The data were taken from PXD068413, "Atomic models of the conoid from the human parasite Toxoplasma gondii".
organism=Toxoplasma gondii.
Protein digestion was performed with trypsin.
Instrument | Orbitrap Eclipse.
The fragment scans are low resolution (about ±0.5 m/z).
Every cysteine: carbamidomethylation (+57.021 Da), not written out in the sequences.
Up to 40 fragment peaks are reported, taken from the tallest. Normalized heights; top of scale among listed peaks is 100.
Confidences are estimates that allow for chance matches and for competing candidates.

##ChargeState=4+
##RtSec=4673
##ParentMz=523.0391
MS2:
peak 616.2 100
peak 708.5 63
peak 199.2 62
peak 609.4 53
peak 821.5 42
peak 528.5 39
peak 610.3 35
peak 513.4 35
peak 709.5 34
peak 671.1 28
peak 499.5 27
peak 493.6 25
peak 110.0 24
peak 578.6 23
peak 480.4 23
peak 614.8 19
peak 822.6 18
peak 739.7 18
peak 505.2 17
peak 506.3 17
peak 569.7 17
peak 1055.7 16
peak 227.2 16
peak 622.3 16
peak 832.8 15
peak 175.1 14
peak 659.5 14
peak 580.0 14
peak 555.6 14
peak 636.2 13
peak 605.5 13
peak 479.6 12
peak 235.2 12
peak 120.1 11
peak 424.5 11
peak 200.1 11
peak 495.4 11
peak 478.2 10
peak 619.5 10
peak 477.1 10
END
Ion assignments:
* 110.0 = immonium H
* 120.1 = immonium F
* 175.1 = y1
* 199.2 = a2
* 227.2 = b2
* 493.6 = y13^3
* 528.5 = y9^2
* 555.6 = y14^3
* 605.5 = y11-H2O^2
* 609.4 = y5
* 614.8 = y11^2
* 659.5 = y17^3
* 671.1 = y12^2
* 708.5 = y6
* 709.5 = y6 iso1
* 739.7 = y13^2
* 821.5 = y7
* 822.6 = y7 iso1
* 832.8 = y14^2
* 1055.7 = y9
Matches:
- LLQAWHIATPHLVSAFER [99%]
PTMs: none
Error: +0.2 ppm
Backbone bonds with an ion: 11 of 17
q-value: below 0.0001
From protein: Zinc finger protein (TGME49_201220, A0A125YV87)
Position in protein: 44-61
Protein's organism: Toxoplasma gondii
Observed mass: 2088.127 Da